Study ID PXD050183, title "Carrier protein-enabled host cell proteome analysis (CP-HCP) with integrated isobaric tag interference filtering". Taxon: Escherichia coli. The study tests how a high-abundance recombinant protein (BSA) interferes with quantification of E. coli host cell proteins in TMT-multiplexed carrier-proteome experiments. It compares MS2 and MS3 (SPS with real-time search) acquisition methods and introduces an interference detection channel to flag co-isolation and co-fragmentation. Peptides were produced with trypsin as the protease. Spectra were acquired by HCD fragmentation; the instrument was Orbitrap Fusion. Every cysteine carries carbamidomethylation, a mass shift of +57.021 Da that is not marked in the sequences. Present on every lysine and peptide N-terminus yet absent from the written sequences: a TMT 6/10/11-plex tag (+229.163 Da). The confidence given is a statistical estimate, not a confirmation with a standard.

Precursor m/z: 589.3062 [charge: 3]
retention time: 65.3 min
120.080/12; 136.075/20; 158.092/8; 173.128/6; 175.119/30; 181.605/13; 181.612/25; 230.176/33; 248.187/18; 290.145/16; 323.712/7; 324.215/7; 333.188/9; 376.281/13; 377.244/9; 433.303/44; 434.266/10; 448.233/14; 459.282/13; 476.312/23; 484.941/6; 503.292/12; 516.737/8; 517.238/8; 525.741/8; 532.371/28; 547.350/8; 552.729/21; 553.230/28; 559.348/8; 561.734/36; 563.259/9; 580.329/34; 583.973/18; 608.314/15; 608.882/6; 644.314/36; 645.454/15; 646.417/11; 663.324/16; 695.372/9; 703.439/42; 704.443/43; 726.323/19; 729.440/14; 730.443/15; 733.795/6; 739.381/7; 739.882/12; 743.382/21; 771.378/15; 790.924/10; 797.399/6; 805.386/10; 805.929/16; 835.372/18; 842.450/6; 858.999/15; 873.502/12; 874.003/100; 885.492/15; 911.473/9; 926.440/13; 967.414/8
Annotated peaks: 175.119 [y1] | 333.188 [y3] | 503.292 [y5] | 663.324 [y6] | 835.372 [y8] | 476.312 [b2] | 646.417 [b4] | 703.439 [b5] | 158.092 [y1-17] | 120.080 [immonium F]
Assignment: FVIGGPMGDCGLTGR
Chance of being right: 0.99
Elemental formula: C73[13C]4H125N20[15N]O22S2 | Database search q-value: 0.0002 | From protein: S-adenosylmethionine synthase (metK, P0A819) | Location: 231-245 | Precursor neutral mass: 1764.897 Da